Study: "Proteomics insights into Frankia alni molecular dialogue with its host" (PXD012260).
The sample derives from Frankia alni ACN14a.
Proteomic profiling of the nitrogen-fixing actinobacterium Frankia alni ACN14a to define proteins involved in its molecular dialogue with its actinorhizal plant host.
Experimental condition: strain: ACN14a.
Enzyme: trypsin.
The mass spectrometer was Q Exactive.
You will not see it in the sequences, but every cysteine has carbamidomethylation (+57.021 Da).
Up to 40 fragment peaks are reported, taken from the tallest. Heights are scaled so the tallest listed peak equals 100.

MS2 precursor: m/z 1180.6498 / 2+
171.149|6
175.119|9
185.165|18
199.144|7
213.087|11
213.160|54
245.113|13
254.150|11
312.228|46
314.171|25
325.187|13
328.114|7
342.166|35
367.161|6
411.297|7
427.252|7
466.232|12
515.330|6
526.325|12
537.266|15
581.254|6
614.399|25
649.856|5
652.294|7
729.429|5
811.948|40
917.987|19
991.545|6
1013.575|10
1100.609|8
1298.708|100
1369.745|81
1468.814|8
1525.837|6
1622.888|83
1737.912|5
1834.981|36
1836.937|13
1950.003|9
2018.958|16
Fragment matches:
mz,ion
175.119,y1+
515.330,y4+
614.399,y5+
729.429,y6+
1013.575,y10+
1100.609,y11+
1298.708,y13+
649.856,y13++
1369.745,y14+
1468.814,y15+
1525.837,y16+
1622.888,y17+
811.948,y17++
1737.912,y18+
1834.981,y19+
917.987,y19++
1950.003,y20+
213.160,b2+
312.228,b3+
411.297,b4+
526.325,b5+
991.545,b10+
185.165,a2+
171.149,int(VV-CO)
199.144,int(VV)
213.087,int(DP)
254.150,int(PGV)
314.171,int(VVD)
325.187,int(PGVA)
328.114,int(DPD)
367.161,int(PDPG)
466.232,int(PDPGV)
537.266,int(PDPGVA)
Proposed peptides: {"LVVVDPDPGVAPTSGGGLDVQVIR": "99%"}
PTMs: none | Chemical formula: C104H174N28O34 | Theoretical neutral mass: 2359.2747 Da | Explained intensity: 88% | Bonds covered: 16 of 23 | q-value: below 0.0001 | Species: Frankia alni | Precursor neutral mass: 2359.285 Da